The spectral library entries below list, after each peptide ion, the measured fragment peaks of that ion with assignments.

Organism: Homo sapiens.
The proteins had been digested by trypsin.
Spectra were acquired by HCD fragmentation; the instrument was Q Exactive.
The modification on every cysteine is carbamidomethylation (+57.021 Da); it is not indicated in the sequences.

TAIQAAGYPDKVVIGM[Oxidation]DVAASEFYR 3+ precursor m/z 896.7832
> 129.1021:16
> 145.0970:16 (a2)
> 173.0919:38 (b2)
> 175.1189:13 (y1)
> 200.1028:12 (int(QA))
> 242.1495:28 (int(IQ))
> 286.1759:20 (b3)
> 313.1865:14 (int(AIQ))
> 320.0907:15 (int(GM[Oxidation]D))
> 341.1816:47 (int(PDK))
> 414.2341:14 (b4)
> 440.2498:27 (int(PDKV))
> 539.3188:25 (int(PDKVV))
> 652.4017:30 (int(PDKVVI))
> 660.3342:11
> 701.3240:29 (y5)
> 759.4029:10
> 772.3610:46 (y6)
> 776.3920:18 (b8)
> 843.3978:100 (y7)
> 924.9766:11 (y17-CH4SO^2)
> 942.4662:38 (y8)
> 943.4575:14
> 956.9758:30 (y17^2)
> 1057.4928:35 (y9)
> 1067.0161:11 (y19^2)
> 1070.5430:13
> 1102.5364:17
> 1106.0564:11 (y21-CH4SO^2)
> 1138.0543:18 (y21^2)
> 1140.5314:11 (y10-CH4SO)
> 1197.5498:52 (y11-CH4SO)
> 1204.5295:10 (y10)
> 1215.6359:17 (b12)
> 1261.5504:51 (y11)
> 1310.6372:31 (y12-CH4SO)
> 1314.7045:19 (b13)
> 1374.6348:33 (y12)
> 1409.7040:22 (y13-CH4SO)
> 1473.7035:24 (y13)
How sure: 0.99

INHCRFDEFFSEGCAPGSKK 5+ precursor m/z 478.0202
> 102.0553:5 (immonium E)
> 103.0545:6
> 110.0714:3 (immonium H)
> 120.0808:100 (immonium F)
> 129.1020:9 (y1-H2O)
> 133.0428:5 (immonium C(cam))
> 147.1126:3 (y1)
> 189.0868:11 (int(SE-CO))
> 198.0872:4
> 216.1343:3 (int(SK))
> 217.0818:8 (int(SE))
> 218.0591:4 (int(GC))
> 228.1344:3 (b2)
> 242.1135:3 (int(PGS))
> 258.6604:6 (y5^2)
> 329.0917:7
> 358.6496:4
> 370.2079:7 (int(PGSK))
> 402.7049:9 (y8^2)
> 419.2611:6 (y4)
> 423.1708:6
> 458.2206:7 (y9-H2O^2)
> 463.7007:5 (b7-NH3^2)
> 472.2128:14 (b7^2)
> 480.1909:4
> 498.3018:4 (y5-H2O)
> 510.7414:9 (y10^2)
> 516.3134:36 (y5)
> 522.7377:6
> 528.2199:4
> 536.7345:33 (b8^2)
> 553.7270:3
> 579.2380:3 (int(CRFD))
> 587.3507:13 (y6)
> 587.7576:4
> 596.2713:10
> 610.2683:15 (b9^2)
> 747.3819:3 (y7)
> 804.4010:14 (y8)
> 1072.4587:9 (b8)
How sure: 0.99

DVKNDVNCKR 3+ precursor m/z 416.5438
> 110.0714:60
> 129.1021:100
> 130.0861:21
> 143.1178:11
> 147.1125:31
> 158.0922:9 (y1-NH3)
> 171.1126:15
> 175.1188:63 (y1)
> 187.1076:55 (a2)
> 197.1281:15
> 204.1341:10
> 209.1029:18
> 229.1291:9
> 260.1964:10
> 338.6810:12 (y5^2)
> 353.2114:9
> 358.1707:9 (int(KND))
> 359.7077:13
> 360.2342:9
> 373.1828:9
> 383.2147:14
> 394.8763:20
> 453.2159:13 (y7^2)
> 463.2435:22 (y3)
> 503.2819:15
> 508.7491:13 (y8-NH3^2)
> 517.2627:31 (y8^2)
> 560.2593:15 (y4-NH3)
> 572.2623:15 (b5)
> 577.2870:34 (y4)
> 591.2599:9
> 623.3135:18
> 631.3760:12
> 676.3531:10 (y5)
> 694.3505:18
> 698.3558:10
> 718.3466:9
> 718.4068:36
> 791.3813:10 (y6)
> 905.4241:19 (y7)
How sure: 0.99